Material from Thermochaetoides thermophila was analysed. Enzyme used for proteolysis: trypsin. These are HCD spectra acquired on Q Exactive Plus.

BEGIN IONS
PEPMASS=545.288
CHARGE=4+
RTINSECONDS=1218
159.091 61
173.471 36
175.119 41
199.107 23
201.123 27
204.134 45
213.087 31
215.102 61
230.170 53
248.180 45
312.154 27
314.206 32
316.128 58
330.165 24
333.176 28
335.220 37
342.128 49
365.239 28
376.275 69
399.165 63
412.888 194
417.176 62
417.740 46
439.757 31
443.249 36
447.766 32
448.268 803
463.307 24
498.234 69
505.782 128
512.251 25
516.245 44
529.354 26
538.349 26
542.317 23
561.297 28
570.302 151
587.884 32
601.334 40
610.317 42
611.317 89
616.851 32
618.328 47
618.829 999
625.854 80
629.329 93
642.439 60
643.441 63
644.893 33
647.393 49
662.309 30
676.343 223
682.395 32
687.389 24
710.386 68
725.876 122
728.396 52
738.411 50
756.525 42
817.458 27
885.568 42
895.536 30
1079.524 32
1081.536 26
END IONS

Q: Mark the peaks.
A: y8++ (618.829); y5++ (448.268); y9++ (676.343); y8+++ (412.888); y7++ (570.302); y6++ (505.782); y10++ (725.876); b5 (629.329); b5-H2O (611.317); b4-H2O (498.234); b6-H2O (710.386); b3-H2O (399.165); b3 (417.176); imm. W (159.091); internal VD (215.102); b2 (316.128); cleaved tag (230.170); b6 (728.396); internal DPE (342.128); b4 (516.245); y8-NH3++ (610.317); y1 (175.119); a5 (601.334); y3++ (335.220); internal ETVL (443.249); internal TVL (314.206); internal DP (213.087); y5-NH3++ (439.757); y5 (895.536); y7-H2O++ (561.297); internal VDP (312.154); internal TV (201.123); internal ETV (330.165)

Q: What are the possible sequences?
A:
- WETVLVVDPEDPEHK[TMT6plex]R | 98%

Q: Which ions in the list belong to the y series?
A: y1, y3, y5, y6, y7, y8, y9 and y10.

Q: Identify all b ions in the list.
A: b2, b3, b4, b5 and b6.

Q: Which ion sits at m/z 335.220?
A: The peak at m/z 335.220 comes from y3++, that is, the last 3 residues (HKR), charge 2+.

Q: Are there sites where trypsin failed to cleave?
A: 1 (after K15).